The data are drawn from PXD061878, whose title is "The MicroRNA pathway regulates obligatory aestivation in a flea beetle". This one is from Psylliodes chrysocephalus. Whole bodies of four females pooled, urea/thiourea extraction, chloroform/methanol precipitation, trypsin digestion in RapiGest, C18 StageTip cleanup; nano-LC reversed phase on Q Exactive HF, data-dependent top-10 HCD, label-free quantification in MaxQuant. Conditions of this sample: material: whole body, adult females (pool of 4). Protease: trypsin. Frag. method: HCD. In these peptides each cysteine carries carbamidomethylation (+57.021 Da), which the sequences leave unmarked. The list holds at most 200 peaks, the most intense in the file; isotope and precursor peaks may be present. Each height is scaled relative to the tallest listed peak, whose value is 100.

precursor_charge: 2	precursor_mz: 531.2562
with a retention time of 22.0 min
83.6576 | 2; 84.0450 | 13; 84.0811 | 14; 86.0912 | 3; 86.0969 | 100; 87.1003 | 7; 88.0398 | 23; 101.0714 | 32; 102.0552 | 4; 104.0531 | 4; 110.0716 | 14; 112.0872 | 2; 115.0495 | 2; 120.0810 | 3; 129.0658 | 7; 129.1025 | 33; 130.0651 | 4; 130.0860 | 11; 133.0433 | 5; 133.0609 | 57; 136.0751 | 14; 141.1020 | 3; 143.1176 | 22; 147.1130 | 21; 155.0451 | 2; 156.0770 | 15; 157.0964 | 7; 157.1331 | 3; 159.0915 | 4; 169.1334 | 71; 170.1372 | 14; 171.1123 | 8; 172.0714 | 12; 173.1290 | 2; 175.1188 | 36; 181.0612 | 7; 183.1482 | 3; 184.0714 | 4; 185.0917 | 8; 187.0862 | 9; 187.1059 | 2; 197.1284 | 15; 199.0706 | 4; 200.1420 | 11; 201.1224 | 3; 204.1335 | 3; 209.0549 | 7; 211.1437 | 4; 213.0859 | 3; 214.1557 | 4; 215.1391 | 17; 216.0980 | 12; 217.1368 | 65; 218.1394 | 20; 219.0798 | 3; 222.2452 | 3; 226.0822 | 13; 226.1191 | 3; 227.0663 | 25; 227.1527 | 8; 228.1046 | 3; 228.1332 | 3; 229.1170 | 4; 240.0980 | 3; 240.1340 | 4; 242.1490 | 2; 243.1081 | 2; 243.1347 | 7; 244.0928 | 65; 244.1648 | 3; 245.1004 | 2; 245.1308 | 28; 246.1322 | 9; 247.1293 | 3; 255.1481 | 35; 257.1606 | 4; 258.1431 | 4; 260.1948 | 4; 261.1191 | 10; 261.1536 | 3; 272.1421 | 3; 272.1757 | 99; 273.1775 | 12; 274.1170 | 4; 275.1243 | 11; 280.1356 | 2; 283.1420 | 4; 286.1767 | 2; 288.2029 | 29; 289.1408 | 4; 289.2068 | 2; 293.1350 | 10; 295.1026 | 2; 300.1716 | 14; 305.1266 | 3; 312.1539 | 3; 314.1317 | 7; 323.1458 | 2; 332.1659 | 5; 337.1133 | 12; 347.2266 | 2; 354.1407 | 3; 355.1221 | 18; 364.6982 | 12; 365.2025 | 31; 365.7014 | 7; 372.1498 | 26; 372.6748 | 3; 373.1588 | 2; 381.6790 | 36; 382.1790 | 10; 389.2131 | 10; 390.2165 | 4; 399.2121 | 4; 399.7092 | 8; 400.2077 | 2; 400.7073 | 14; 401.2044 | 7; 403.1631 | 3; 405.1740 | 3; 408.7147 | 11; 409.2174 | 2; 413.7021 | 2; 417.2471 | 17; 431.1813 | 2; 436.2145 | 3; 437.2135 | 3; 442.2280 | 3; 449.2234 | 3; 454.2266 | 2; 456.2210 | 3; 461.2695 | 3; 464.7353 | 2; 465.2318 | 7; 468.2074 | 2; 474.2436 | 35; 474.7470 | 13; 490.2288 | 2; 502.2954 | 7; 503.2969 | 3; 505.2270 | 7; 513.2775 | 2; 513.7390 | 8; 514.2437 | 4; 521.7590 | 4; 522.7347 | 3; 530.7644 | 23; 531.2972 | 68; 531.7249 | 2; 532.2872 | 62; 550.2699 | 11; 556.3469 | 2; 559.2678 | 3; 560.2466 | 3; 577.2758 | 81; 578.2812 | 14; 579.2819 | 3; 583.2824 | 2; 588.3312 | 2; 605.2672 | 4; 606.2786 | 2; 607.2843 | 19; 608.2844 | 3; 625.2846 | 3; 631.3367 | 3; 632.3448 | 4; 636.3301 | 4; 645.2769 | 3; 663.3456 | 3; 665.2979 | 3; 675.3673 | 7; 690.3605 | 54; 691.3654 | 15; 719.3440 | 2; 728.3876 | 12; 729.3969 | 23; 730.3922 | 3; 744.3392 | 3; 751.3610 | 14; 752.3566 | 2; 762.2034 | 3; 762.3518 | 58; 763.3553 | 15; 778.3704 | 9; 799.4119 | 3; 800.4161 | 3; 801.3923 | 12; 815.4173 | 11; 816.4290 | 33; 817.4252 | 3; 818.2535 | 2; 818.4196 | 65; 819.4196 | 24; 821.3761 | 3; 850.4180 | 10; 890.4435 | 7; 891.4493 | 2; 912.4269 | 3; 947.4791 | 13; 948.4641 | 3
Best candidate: DQQICELR - 99%
Modifications: only the fixed ones
Calculated monoisotopic mass: 1060.4971 Da
Error: +0.7 ppm
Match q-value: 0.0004
Protein: Mesencephalic astrocyte-derived neurotrophic factor homolog (PSYICH_LOCUS8308, A0A9P0CVZ7)
Protein positions: 107-114
Observed mass: 1060.498 Da
Order not shown by the fragments: D1-Q2
Peak annotations: 84.0450 imm. E-H2O, 86.0969 imm. L/I, 87.1003 imm. L/I iso1, 88.0398 a1, 101.0714 imm. Q, 102.0552 imm. E, 112.0872 imm. R-NH3, 133.0433 imm. C(cam), 175.1188 y1, 216.0980 a2, 226.0822 b2-H2O, 227.0663 b2-NH3, 244.0928 b2, 280.1356 y4-H2O++, 288.2029 y2, 289.1408 y4++, 289.2068 y2 iso1, 354.1407 b3-H2O, 355.1221 b3-NH3, 372.1498 b3, 400.7073 y6-H2O++, 403.1631 ICE internal, 417.2471 y3, 464.7353 y7-H2O++, 465.2318 y7-NH3++, 468.2074 b4-NH3, 559.2678 y4-H2O, 560.2466 y4-NH3, 577.2758 y4, 578.2812 y4 iso1, 579.2819 y4 iso2, 690.3605 y5, 691.3654 y5 iso1, 801.3923 y6-NH3, 818.4196 y6, 819.4196 y6 iso1
Apparently also in the isolation window: LMSPEINQK/2 at m/z 530.28, with 147.1130 y1, 245.1308 b2, 332.1659 b3, 389.2131 y3, 502.2954 y4, 631.3367 y5